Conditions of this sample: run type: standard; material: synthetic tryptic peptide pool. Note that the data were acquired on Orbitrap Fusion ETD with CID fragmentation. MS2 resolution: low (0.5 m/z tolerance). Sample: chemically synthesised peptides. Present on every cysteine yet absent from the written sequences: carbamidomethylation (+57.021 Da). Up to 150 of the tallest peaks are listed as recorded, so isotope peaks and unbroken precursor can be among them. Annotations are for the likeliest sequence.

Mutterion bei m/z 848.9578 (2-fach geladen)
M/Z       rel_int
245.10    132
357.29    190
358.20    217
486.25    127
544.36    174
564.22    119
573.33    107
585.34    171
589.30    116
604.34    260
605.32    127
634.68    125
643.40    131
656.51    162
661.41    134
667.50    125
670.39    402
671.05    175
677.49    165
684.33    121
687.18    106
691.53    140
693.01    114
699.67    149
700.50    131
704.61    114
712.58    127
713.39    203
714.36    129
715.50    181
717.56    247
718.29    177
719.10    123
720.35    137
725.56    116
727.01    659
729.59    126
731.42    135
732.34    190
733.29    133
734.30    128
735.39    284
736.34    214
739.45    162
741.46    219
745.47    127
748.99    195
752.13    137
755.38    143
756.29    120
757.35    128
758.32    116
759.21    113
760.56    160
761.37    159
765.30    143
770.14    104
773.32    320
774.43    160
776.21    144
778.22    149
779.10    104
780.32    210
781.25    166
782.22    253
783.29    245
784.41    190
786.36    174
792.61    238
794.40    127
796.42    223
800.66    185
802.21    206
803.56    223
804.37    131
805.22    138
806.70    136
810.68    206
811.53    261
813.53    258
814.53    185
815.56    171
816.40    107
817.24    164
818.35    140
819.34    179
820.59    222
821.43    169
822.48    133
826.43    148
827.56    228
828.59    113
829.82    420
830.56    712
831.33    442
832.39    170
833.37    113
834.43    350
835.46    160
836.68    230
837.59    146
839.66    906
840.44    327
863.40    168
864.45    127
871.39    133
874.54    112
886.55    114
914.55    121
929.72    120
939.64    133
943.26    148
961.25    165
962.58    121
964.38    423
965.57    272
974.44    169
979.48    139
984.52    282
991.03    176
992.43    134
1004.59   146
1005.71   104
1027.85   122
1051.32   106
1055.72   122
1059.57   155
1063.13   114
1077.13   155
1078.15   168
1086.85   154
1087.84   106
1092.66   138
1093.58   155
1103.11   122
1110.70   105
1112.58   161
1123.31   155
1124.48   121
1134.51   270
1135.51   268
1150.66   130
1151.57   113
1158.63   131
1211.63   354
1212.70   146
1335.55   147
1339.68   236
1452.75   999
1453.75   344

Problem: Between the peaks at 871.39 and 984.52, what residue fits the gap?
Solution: Observed 113.13, residue mass 113.08, matched to leucine or isoleucine (L/I).

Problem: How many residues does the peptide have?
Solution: A total of 17 residues.

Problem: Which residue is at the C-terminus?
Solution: Glutamate, i.e. E.

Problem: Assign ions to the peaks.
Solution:
245.10	y(2)
358.20	y(3)
486.25	y(5)
573.33	b(5)
585.34	y(6)
656.51	y(7)
670.39	b(14) 2+
713.39	y(8)
727.01	b(15) 2+
826.43	y(9)
839.66	parent-H2O 2+
871.39	b(8)
939.64	y(10)
984.52	b(9)
1112.58	b(11)
1211.63	b(12)
1212.70	b(12) M+1
1339.68	b(14)
1452.75	b(15)
1453.75	b(15) M+1

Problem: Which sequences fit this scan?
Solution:
#1 ADRMVGQILGAVGALPE	high, 99%

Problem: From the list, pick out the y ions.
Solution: y2, y3, y5, y6, y7, y8, y9 and y10.

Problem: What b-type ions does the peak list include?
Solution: b5, b8, b9, b11, b12, b14 and b15.